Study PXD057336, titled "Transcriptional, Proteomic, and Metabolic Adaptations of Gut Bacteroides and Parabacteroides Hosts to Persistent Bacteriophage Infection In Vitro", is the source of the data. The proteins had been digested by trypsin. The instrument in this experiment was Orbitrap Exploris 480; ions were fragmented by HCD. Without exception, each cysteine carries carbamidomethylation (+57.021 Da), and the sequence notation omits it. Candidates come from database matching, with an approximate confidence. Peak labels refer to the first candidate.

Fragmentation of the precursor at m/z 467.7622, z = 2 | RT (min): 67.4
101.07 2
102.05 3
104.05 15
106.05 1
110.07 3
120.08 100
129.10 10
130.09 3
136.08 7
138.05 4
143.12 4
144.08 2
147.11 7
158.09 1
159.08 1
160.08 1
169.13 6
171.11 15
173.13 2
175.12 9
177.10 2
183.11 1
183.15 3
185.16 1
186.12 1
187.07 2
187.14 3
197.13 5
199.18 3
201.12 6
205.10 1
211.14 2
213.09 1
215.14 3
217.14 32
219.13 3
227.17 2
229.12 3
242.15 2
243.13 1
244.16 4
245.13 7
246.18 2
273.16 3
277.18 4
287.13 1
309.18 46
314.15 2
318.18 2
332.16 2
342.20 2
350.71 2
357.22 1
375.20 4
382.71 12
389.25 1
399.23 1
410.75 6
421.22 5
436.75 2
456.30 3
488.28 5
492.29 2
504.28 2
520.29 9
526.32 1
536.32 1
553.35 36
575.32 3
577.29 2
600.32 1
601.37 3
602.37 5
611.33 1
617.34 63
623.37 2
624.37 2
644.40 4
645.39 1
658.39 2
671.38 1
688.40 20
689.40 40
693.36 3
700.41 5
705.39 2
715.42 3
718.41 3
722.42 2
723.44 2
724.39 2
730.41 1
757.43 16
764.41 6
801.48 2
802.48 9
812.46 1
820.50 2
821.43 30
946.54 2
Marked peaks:
* 175.12 = y1
* 421.22 = y3
* 520.29 = y4
* 617.34 = y5
* 309.18 = y5(2+)
* 764.41 = y6
* 382.71 = y6(2+)
* 821.43 = y7
* 171.11 = b2
* 318.18 = b3
* 158.09 = y1-NH3
* 357.22 = y3-CH4SO
* 553.35 = y5-CH4SO
* 277.18 = y5-CH4SO(2+)
* 700.41 = y6-CH4SO
* 350.71 = y6-CH4SO(2+)
* 757.43 = y7-CH4SO
* 143.12 = a2
* 169.13 = int. PV-CO
* 177.10 = int. GF-CO
* 197.13 = int. PV
* 205.10 = int. GF
* 104.05 = M immonium
* 120.08 = F immonium
Call: IGFPVM[+15.9949]VR (confident)
Modified residues: oxidation on M6; Elemental formula: C43H71N11O10S; Mass error: -0.8 ppm; Explained intensity: 58%; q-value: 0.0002; Observed mass: 933.510 Da; Order not shown by the fragments: M6-V7
Probable co-eluting peptide: MLSLLAER/2 at m/z 466.76, with b2 245.13, b3 332.16, y3 375.20, y4 488.28, y5 601.37, y6 688.40, y7 801.48